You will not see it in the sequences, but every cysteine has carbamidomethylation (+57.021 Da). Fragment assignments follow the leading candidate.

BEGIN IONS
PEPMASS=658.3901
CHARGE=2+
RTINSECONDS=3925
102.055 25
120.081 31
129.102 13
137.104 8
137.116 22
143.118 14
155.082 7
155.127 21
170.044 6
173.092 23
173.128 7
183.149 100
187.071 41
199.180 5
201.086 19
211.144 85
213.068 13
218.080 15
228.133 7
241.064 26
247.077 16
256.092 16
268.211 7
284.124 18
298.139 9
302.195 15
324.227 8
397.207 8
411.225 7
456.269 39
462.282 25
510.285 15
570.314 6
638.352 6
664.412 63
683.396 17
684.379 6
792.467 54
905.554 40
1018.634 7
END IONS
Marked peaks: y1 +K[Label:13C(6)15N(2)] = 155.13, y2 +L = 268.21, y6 = 664.41, y8 +GA = 792.47, y9 +L = 905.55, y10 +L = 1018.63, b2 +AE = 201.09, b3 +P = 298.14, b4 +L = 411.23, y1-H2O = 137.12, a2 = 173.09, PGE internal = 284.12, PLL internal = 324.23, PGEL internal = 397.21, E immonium = 102.06
Proposed peptide: AEPLLGAPGELLK[Label:13C(6)15N(2)] (prob. 99%)
Modified residues: a heavy SILAC label on K13
Chemical formula: C54[13C]6H102N12[15N]2O18
Calculated monoisotopic mass: 1314.7639 Da
Share of listed intensity explained: 38%
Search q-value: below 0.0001
From protein: Homeobox protein Hox-B9 (HOXB9, P17482)
Residues: 118-130
Taxon: Homo sapiens
Precursor neutral mass: 1314.766 Da

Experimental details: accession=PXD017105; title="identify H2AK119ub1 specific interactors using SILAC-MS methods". The sample derives from Homo sapiens. The study seeks nuclear proteins that bind specifically to nucleosomes carrying H2A lysine 119 monoubiquitination. Immobilised unmodified H2A or H2AK119ub1 mononucleosomes were incubated with SILAC light or heavy 293T nuclear extracts, and the pull-downs were combined and analysed in forward and label-swapped reverse experiments, each in duplicate. Experimental condition: strain: HEK293T; material: nuclear extract pull-down; extract: mononucleosome pull-down, in-gel digest; bait: H2AK119ub1 mononucleosome and unmodified H2A mononucleosome mixed. The digest was prepared with trypsin. Instrument used: Q Exactive. Fragmentation used: HCD.